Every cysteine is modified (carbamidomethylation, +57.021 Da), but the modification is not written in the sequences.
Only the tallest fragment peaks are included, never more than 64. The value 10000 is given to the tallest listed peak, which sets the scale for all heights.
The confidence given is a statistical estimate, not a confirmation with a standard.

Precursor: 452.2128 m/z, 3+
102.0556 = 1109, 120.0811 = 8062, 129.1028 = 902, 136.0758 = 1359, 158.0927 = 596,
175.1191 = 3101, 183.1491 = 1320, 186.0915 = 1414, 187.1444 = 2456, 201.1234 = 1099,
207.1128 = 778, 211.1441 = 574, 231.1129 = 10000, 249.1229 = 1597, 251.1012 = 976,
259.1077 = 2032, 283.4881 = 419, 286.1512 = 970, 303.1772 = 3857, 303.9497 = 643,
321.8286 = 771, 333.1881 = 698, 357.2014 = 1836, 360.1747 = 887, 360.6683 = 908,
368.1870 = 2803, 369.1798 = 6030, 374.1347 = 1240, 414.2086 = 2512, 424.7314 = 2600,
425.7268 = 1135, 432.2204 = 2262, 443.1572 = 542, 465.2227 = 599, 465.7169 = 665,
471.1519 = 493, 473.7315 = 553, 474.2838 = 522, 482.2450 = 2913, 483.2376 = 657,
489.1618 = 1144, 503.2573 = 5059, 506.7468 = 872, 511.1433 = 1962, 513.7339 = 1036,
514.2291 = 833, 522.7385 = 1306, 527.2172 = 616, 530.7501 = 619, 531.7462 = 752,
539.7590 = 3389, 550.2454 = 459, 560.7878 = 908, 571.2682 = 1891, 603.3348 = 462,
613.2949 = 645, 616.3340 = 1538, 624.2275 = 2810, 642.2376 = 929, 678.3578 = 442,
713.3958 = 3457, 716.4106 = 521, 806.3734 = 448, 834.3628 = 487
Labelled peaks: 102.0556 is a1, 120.0811 is immonium F, 158.0927 is y1-NH3, 175.1191 is y1, 183.1491 is LP-CO internal, 211.1441 is LP internal, 249.1229 is a2, 251.1012 is D(na)L internal, 259.1077 is b2-H2O, 286.1512 is y2-NH3, 303.1772 is y2, 357.2014 is y6 2+, 360.1747 is y9 3+, 374.1347 is b3-H2O, 414.2086 is y3-H2O, 432.2204 is y3, 473.7315 is y8-NH3 2+, 482.2450 is y8 2+, 503.2573 is y4, 511.1433 is b4-H2O, 530.7501 is y9-H2O 2+, 539.7590 is y9 2+, 613.2949 is y10 2+, 624.2275 is b5-H2O, 642.2376 is b5, 713.3958 is y6, 834.3628 is b7-H2O
Suggested sequence: EFDDLPLAEQR with a sodium ion in place of a proton (+21.982 Da); the site is not settled (prob. 90%)
Source protein: Sarcoplasmic/endoplasmic reticulum calcium ATPase 1 (Atp2a1, Q8R429)

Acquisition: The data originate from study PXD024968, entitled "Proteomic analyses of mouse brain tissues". Sample from Mus musculus. Tissue proteins run briefly into an SDS-PAGE gel, single band excised, trypsin digested; label-free shotgun LC-MS/MS on a Q Exactive HF; Mascot search against mouse SwissProt. The digesting enzyme was trypsin. Mass spectrometer: Q Exactive HF. Fragmentation method: HCD.